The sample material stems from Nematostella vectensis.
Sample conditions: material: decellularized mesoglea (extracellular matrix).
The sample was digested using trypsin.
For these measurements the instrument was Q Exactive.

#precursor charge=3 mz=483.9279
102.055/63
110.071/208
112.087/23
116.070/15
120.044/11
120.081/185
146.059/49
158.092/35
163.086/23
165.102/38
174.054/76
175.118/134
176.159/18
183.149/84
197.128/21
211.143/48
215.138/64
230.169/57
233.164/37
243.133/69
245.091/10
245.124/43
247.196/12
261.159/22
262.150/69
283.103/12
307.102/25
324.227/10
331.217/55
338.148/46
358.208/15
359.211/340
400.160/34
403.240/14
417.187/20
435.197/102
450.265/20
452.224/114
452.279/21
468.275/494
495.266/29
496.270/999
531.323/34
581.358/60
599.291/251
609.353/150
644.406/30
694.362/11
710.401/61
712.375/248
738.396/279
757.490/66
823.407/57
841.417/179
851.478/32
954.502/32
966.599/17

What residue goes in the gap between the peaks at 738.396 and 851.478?
With a residue mass of 113.084, leucine or isoleucine (L/I) matches the gap of 113.082.

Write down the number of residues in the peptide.
9 residues long.

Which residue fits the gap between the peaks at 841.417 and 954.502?
The spacing of 113.085 matches leucine or isoleucine (L/I), whose residue mass is 113.084.

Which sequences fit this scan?
(tmt)-EHLELFW(kyn)SR
Match confidence: very likely

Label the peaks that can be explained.
y1 = 175.118; y2 = 262.150; y3 = 452.224; y4 = 599.291; y5 = 712.375; y6 = 841.417; y7 = 954.502; b1 = 359.211; b2 = 496.270; b3 = 609.353; b4 = 738.396; b5 = 851.478; y1-NH3 = 158.092; y2-NH3 = 245.124; y3-NH3 = 435.197; y5-H2O = 694.362; y6-H2O = 823.407; a1 = 331.217; a2 = 468.275; a3 = 581.358; a4 = 710.401; internal LE-CO = 215.138; internal LF-CO = 233.164; internal LE = 243.133; internal LF = 261.159; internal FW(kyn) = 338.148; Imm-E = 102.055; Imm-H = 110.071; Imm-R-NH3 = 112.087; Imm-F = 120.081; intact tag = 230.169

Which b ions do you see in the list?
b1, b2, b3, b4 and b5.

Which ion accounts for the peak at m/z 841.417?
m/z 841.417 corresponds to y6, i.e. the last 6 residues (ELFWSR), charge 1+.

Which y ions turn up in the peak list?
y1, y2, y3, y4, y5, y6 and y7.

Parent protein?
Clathrin heavy chain (NEMVEDRAFT_v1g163153, A7RVC0), residues 1335 to 1343.